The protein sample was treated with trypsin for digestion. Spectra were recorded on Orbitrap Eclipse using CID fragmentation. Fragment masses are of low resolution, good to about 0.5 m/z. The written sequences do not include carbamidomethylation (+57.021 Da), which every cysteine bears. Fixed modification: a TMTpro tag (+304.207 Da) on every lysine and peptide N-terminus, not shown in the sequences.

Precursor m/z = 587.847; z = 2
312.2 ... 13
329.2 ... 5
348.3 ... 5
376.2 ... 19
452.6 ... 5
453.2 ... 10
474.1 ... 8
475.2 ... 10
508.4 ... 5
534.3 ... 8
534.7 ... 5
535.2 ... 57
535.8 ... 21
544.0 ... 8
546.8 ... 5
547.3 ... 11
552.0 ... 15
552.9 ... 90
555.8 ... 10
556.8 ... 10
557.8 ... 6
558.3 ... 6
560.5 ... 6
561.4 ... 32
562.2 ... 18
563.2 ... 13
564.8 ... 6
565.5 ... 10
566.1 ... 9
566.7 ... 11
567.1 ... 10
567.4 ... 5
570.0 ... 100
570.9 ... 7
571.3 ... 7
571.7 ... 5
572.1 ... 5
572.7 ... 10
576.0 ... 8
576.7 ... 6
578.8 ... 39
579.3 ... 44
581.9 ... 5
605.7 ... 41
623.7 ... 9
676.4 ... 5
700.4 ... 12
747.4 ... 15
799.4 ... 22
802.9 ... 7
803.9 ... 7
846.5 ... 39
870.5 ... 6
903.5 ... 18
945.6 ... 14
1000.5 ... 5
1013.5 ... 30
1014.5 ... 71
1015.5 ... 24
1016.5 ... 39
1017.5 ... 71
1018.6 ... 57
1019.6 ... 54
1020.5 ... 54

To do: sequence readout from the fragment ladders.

The neutral mass calculated from the precursor m/z 587.847 and charge 2+ is 1173.679 Da.

y series, read from the C-terminus, beginning at water plus a proton (19.018):
y(n) 329.2: +310.2 = possibly F + Y, or M(+15.99) + Y (order not shown)
y(n) 700.4: +371.2 = a gap, left open
y(n) 799.4: +99.0 = V
Difference between MH+ and the last y ion: 375.3 = A with the terminal +304.21

b ladder from the N-terminus, baseline proton = 1.007:
b1 376.2: +375.2 = A with the terminal +304.21
b2 475.2: +99.0 = V
b4 676.4: +201.2 = possibly N + S (order not shown)
b5 747.4: +71.0 = A
b6 846.5: +99.1 = V
b7 903.5: +57.0 = G
b8 1000.5: +97.0 = P
From the final b ion to the full peptide (MH+, water subtracted): 156.2 = R

These singly charged ions give only part of the sequence: AV[gap 201.2]AVGPR.

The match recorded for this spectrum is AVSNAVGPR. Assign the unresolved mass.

- SN: calculated 201.075, observed 201.2
The peptide's calculated mass is 1173.679 Da.

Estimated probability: 0.99
Ions assigned: 312.2: y3-NH3, 329.2: y3, 348.3: a1, 376.2: b1, 475.2: b2, 534.3: a3, 579.3: precursor-H2O²⁺, 676.4: b4, 700.4: y7, 747.4: b5, 799.4: y8, 846.5: b6, 903.5: b7, 1000.5: b8